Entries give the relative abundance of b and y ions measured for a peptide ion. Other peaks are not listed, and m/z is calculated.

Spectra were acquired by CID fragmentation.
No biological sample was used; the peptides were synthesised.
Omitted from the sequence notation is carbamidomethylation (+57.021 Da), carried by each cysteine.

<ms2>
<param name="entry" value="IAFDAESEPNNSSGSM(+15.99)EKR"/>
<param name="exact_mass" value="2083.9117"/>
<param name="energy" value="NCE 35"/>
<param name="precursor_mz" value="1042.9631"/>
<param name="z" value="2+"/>
<moz>611.7776 647.3035 719.8150 723.3454 784.3363 810.3774 819.8549 863.3781 877.3683 897.4095 950.9025 986.4211 1011.4524 1222.5481 1351.5907 1438.6227 1567.6653</moz>
<RelativeIntensity>2 2 1 2 1 3 12 4 3 3 4 1 100 36 4 8 2</RelativeIntensity>
<ann>"y11++" "b6" "y13++" "y6" "y14++" "y7" "y15++" "b8" "y16++" "y8" "y17++" "y18++" "y9" "y11" "y12" "y13" "y14"</ann>
</ms2>

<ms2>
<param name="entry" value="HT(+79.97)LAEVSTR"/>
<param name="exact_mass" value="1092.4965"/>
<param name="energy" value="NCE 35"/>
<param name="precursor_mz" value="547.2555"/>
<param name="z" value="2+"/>
<moz>175.1190 231.6372 252.1043 276.1666 296.1585 316.6256 319.0802 331.6770 363.1987 388.2191 409.6758 432.1643 460.1997 462.2671 478.7261 503.2014 591.3097 632.2440 662.3468 731.3124 775.4308 818.3444 919.3921 956.4448</moz>
<RelativeIntensity>9 3 3 10 2 26 43 4 30 6 7 20 6 58 13 60 33 23 63 11 100 6 8 20</RelativeIntensity>
<ann>"y1" "y4++" "b4++" "y2" "y5++" "b5++" "b2" "y6++" "y3" "y7++" "b7++" "b3" "b8++" "y4" "y8++" "b4" "y5" "b5" "y6" "b6" "y7" "b7" "b8" "y8"</ann>
</ms2>

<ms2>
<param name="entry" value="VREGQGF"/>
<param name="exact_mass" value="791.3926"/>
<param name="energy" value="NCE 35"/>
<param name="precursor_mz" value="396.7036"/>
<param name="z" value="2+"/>
<moz>166.0863 223.1077 256.1768 285.6534 314.1641 347.1694 351.1663 385.2194 408.1878 442.2408 537.2303 570.2994 627.3209 693.3315</moz>
<RelativeIntensity>50 69 42 5 7 2 4 12 1 6 32 100 65 6</RelativeIntensity>
<ann>"y1" "y2" "b2" "b5++" "b6++" "y6++" "y3" "b3" "y4" "b4" "y5" "b5" "b6" "y6"</ann>
</ms2>

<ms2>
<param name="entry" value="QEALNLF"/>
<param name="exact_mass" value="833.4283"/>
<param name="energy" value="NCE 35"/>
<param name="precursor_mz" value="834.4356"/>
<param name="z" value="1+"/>
<moz>329.1456 393.2133 442.2296 506.2973 556.2725 577.3344 669.3566</moz>
<RelativeIntensity>10 7 21 7 34 14 100</RelativeIntensity>
<ann>"b3" "y3" "b4" "y4" "b5" "y5" "b6"</ann>
</ms2>